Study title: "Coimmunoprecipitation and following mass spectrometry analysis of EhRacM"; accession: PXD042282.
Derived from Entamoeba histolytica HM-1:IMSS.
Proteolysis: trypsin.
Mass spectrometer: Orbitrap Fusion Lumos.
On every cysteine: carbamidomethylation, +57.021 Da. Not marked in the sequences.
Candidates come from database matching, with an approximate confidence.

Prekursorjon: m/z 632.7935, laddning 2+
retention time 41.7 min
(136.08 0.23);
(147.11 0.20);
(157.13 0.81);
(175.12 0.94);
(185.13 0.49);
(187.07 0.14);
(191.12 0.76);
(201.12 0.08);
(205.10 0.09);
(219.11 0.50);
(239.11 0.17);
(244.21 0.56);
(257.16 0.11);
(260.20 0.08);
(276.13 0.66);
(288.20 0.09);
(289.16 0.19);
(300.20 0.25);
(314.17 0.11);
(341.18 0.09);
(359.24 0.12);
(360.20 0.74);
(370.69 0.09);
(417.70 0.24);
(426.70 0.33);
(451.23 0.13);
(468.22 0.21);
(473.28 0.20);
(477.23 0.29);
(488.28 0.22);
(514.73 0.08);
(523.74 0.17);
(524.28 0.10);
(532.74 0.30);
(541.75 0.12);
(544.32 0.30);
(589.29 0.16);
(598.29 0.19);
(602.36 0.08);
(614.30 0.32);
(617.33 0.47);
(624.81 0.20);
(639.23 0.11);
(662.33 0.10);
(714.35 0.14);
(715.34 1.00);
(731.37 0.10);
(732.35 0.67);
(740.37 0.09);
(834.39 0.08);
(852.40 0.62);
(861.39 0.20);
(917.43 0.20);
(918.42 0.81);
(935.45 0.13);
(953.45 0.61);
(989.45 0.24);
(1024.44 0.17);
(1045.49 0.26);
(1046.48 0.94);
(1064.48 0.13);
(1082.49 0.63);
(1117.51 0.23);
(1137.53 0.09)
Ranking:
- FAGAGEN[Deamidated]EEALR (prob. 0.99)
Modifications: deamidation on N7
Theoretical neutral mass: 1263.5731 Da
Precursor mass error: -0.6 ppm
Bonds covered: 11 of 11
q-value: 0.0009
Neutral mass: 1263.572 Da
Peak labels:
m/z 1046.48: y(10)
m/z 175.12: y(1)
m/z 918.42: y(8)
m/z 191.12: a(2)
m/z 732.35: y(6)
m/z 276.13: b(3)
m/z 219.11: b(2)
m/z 617.33: y(5)
m/z 989.45: y(9)
m/z 1117.51: y(11)
m/z 488.28: y(4)
m/z 861.39: y(7)
m/z 523.74: y(10)²⁺
m/z 714.35: y(6)-H2O
m/z 359.24: y(3)
m/z 314.17: EAL internal
m/z 288.20: y(2)
m/z 514.73: y(10)-H2O²⁺